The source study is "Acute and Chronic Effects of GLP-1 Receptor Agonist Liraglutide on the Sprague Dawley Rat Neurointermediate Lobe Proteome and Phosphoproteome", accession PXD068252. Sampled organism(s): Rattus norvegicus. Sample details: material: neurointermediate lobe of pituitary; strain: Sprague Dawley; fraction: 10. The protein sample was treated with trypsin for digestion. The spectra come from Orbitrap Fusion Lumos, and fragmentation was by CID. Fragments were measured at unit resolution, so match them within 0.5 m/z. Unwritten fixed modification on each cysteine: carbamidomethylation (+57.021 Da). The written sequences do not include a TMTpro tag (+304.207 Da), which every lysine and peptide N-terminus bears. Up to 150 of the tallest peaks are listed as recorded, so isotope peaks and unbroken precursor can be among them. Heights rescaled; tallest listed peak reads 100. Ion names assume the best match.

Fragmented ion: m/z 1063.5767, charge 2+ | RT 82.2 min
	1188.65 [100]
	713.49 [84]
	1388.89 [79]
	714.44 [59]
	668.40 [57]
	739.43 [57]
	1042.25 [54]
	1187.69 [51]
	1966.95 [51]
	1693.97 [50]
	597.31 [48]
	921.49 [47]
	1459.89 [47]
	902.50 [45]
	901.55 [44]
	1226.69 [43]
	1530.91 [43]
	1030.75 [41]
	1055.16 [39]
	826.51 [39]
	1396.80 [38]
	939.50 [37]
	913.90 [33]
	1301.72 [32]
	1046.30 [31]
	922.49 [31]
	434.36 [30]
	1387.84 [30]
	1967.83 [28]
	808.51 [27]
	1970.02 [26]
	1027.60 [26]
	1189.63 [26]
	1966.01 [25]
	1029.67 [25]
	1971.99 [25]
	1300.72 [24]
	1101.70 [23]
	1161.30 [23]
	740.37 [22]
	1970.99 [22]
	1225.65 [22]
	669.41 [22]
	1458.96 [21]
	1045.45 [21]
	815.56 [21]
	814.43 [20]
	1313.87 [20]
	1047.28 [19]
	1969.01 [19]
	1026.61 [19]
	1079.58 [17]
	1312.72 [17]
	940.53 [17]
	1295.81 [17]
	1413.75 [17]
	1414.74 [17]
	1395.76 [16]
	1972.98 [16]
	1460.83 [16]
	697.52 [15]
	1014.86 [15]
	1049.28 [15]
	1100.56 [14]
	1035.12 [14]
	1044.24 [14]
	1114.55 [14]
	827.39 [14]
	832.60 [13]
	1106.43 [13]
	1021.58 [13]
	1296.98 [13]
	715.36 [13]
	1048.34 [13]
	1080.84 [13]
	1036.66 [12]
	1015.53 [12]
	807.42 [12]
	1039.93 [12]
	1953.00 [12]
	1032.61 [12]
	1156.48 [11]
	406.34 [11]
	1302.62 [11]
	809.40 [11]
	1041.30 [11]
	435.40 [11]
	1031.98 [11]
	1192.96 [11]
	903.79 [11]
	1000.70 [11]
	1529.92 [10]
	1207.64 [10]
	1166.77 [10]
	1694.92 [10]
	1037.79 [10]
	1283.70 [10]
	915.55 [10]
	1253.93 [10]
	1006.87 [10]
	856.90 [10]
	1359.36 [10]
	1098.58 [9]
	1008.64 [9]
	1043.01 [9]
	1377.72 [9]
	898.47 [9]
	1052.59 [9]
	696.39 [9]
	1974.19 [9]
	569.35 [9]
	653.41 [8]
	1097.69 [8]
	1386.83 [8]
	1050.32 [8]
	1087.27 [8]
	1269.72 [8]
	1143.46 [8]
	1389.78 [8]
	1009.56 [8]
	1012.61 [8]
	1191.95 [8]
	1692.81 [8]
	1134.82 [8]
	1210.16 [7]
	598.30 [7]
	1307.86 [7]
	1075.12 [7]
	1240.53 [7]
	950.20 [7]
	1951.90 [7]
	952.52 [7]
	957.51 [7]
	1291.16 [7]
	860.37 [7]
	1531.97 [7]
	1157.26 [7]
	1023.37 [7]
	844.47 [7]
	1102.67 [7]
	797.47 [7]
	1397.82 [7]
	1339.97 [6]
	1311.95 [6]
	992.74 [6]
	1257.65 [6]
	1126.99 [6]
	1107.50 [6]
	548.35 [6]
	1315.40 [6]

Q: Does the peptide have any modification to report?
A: No, nothing to report.

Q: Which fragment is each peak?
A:
| m/z | ion |
|---|---|
| 713.49 | y7 |
| 814.43 | y8 +T |
| 901.55 | y9 +S |
| 1029.67 | y10 +Q |
| 1100.56 | y11 +A |
| 1187.69 | y12 +S |
| 1300.72 | y13 +L |
| 1387.84 | y14 +S |
| 1458.96 | y15 +A |
| 1529.92 | y16 +A |
| 1692.81 | y17 +Y |
| 434.36 | b1 +E |
| 597.31 | b2 +Y |
| 668.40 | b3 +A |
| 739.43 | b4 +A |
| 826.51 | b5 +S |
| 939.50 | b6 +L |
| 1026.61 | b7 +S |
| 1097.69 | b8 +A |
| 1225.65 | b9 +Q |
| 1312.72 | b10 +S |
| 1413.75 | b11 +T |
| 696.39 | y7-NH3 |
| 797.47 | y8-NH3 |
| 1012.61 | y10-NH3 |
| 1283.70 | y13-NH3 |
| 808.51 | b5-H2O |
| 921.49 | b6-H2O |
| 1008.64 | b7-H2O |
| 1079.58 | b8-H2O |
| 1207.64 | b9-H2O |
| 1395.76 | b11-H2O |
| 406.34 | a1 |
| 569.35 | a2 |
| 435.40 | b1 13C |
| 598.30 | b2 13C |
| 669.41 | b3 13C |
| 740.37 | b4 13C |
| 809.40 | b5-H2O 13C |
| 827.39 | b5 13C |
| 922.49 | b6-H2O 13C |
| 940.53 | b6 13C |
| 1414.74 | b11 13C |

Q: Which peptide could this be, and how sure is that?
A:
1) EYAASLSAQSTPGTAVLR [confident]

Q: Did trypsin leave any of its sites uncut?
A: There are none.

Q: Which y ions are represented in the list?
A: y7, y8, y9, y10, y11, y12, y13, y14, y15, y16 and y17.

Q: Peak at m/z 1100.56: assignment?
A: m/z 1100.56 = y11; the last 11 residues (AQSTPGTAVLR), charge 1+.